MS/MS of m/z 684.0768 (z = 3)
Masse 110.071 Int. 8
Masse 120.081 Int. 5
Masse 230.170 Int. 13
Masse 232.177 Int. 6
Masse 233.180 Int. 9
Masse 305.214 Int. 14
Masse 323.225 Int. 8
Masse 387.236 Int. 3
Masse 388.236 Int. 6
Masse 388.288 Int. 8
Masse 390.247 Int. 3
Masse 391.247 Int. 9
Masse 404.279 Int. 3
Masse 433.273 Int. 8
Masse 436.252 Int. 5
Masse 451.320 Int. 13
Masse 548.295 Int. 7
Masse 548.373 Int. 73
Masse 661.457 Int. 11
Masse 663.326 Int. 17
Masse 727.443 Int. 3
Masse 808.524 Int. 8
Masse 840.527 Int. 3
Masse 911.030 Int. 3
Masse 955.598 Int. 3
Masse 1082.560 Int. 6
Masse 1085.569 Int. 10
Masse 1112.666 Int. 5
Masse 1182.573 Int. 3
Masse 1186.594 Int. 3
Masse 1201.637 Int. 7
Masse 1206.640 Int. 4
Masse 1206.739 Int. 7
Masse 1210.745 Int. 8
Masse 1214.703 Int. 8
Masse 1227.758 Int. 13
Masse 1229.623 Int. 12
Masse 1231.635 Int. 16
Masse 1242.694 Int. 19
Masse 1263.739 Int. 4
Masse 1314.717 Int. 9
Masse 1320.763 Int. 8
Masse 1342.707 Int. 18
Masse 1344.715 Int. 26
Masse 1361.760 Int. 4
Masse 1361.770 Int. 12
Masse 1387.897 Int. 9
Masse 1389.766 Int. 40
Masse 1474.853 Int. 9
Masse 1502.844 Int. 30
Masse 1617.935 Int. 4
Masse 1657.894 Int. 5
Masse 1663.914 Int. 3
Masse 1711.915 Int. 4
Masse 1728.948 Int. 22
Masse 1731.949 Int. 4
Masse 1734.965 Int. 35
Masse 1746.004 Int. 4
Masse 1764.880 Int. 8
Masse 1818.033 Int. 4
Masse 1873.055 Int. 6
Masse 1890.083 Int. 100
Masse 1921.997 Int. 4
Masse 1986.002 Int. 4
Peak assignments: 120.081 immonium F; 305.214 intact tag; 433.273 b1; 451.320 y1; 548.295 b2; 548.373 y2; 661.457 y3; 663.326 b3; 727.443 int K[+304.2071]FF; 808.524 y4; 840.527 int K[+304.2071]FFL; 955.598 y5; 1214.703 a5; 1242.694 b5; 1361.770 a6; 1387.897 y6; 1389.766 b6; 1474.853 a7; 1502.844 b7; 1617.935 y8
Rank 1: [+304.2071]-QDDK[+304.2071]FFLPK[+304.2071]
Chance of being right: 99%
Theoretical neutral mass: 2049.2080 Da | Mass error: +0.3 ppm | Share of listed intensity explained: 40% | Source protein: Insulin-degrading enzyme (Ide, P35559) | Species: Rattus norvegicus | Observed mass: 2049.209 Da

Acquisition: Sample organism: Rattus norvegicus. Conditions of this sample: material: hippocampus; time: aged (70 weeks old at start); tmt mix: ethanol gavage and water gavage rats; fraction: 10. The proteins had been digested by trypsin. MS instrument: Q Exactive HF.